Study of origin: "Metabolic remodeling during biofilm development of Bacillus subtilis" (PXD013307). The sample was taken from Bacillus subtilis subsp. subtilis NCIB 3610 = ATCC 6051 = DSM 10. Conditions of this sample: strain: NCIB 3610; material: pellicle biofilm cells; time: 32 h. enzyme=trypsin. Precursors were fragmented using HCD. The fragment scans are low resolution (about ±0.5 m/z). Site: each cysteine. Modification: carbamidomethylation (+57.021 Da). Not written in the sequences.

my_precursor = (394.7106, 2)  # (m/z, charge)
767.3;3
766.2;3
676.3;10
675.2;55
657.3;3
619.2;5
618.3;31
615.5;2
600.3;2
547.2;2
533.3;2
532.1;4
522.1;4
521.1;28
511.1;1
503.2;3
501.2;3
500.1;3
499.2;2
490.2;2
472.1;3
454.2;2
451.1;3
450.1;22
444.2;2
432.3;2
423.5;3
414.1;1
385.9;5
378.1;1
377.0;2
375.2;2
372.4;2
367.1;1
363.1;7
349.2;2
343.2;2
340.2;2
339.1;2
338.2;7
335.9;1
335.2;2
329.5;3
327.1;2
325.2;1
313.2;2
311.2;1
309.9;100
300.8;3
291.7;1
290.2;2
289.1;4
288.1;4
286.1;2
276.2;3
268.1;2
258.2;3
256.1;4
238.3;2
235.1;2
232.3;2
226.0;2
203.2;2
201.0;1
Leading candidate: LGPASSEK
Assignment confidence: almost certain, 99%
Error: -1.2 ppm; Intensity explained: 70%; Bonds covered: 5 of 7; Neutral mass: 787.407 Da
Fragment assignments:
  363.1 y3
  450.1 y4
  521.1 y5
  618.3 y6
  309.9 y6^2
  675.2 y7
  258.2 y2-18
  503.2 y5-18
  657.3 y7-18
  451.1 y4 isotope
  522.1 y5 isotope
  619.2 y6 isotope
  676.3 y7 isotope